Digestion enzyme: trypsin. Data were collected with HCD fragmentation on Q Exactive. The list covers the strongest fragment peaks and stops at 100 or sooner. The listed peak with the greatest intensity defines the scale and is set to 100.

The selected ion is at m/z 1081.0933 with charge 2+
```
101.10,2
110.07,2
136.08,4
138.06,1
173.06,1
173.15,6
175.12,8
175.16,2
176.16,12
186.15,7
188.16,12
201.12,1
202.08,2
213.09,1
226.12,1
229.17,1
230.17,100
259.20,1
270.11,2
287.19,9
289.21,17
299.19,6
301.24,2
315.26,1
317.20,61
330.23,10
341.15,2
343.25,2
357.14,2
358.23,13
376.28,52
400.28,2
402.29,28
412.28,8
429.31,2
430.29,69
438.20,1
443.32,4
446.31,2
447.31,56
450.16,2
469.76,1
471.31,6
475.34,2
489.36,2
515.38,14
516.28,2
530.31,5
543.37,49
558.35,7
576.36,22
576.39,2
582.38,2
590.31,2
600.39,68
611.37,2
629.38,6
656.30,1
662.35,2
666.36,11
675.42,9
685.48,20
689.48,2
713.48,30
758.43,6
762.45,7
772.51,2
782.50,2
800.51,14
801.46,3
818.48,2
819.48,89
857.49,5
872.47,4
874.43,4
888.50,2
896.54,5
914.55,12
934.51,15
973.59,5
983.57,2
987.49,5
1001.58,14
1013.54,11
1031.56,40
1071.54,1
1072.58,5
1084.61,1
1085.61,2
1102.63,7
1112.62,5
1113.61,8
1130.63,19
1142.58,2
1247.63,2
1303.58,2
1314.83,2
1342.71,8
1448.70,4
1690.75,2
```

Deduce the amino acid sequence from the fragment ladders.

The neutral mass of the precursor (m/z 1081.0933, 2+) is 2160.172 Da.

y series (read from the C-terminus; start 19.018, water plus a proton):
y1 376.28: +357.26 = K(+229.16)
y2 447.31: +71.03 = A
y3 576.36: +129.05 = E
y4 675.42: +99.06 = V
y5 762.45: +87.03 = S
y6 819.48: +57.03 = G
y7 934.51: +115.03 = a gap consistent with D
y8 1031.56: +97.05 = P
y10 1247.63: +216.07 = a gap, perhaps D + T, or E + S
y12 1448.70: +201.07 = a gap, perhaps N + S
Delta mass, final y ion to intact peptide (MH+): 712.48 = an unresolved gap

b series, read from the N-terminus, starting from a proton (1.007):
b1 317.20: +316.19 = S with the terminal +229.16
b2 430.29: +113.09 = L/I
b3 543.37: +113.08 = L/I
b4 600.39: +57.02 = G
b5 713.48: +113.09 = L/I
b6 800.51: +87.03 = S
b7 914.55: +114.04 = N
b8 1001.58: +87.03 = S
b9 1130.63: +129.05 = E
b11 1342.71: +212.08 = a gap, perhaps D + P

That gives [TMT6plex]-SLLGLSNSEP<115.03>GSVEAK[TMT6plex]; these steps do not settle the rest. L stands for leucine or isoleucine, which have the same mass.

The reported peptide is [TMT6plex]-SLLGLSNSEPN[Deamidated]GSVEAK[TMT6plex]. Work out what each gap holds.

115.03: N[Deamidated], 115.027 by calculation
Total: 2160.168 Da calculated, 2160.172 Da from the precursor.

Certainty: secure
Fragment ions: 173.06 = internal N[Deamidated]G, 201.12 = internal LS, 202.08 = internal SN, 213.09 = internal PN[Deamidated], 230.17 = tag ion, 270.11 = internal PN[Deamidated]G, 289.21 = a1, 317.20 = b1, 357.14 = internal PN[Deamidated]GS, 376.28 = y1, 402.29 = a2, 412.28 = b2-H2O, 429.31 = y2-H2O, 430.29 = b2, 447.31 = y2, 515.38 = a3, 516.28 = y8^2, 543.37 = b3, 558.35 = y3-H2O, 576.36 = y3, 582.38 = b4-H2O, 600.39 = b4, 675.42 = y4, 685.48 = a5, 713.48 = b5, 762.45 = y5, 772.51 = a6, 782.50 = b6-H2O, 800.51 = b6, 819.48 = y6, 896.54 = b7-H2O, 914.55 = b7, 934.51 = y7, 973.59 = a8, 983.57 = b8-H2O, 1001.58 = b8, 1013.54 = y8-H2O, 1031.56 = y8, 1072.58 = p-NH3^2, 1102.63 = a9, 1112.62 = b9-H2O, 1113.61 = b9-NH3, 1130.63 = b9, 1142.58 = y9-H2O, 1247.63 = y10, 1342.71 = b11, 1448.70 = y12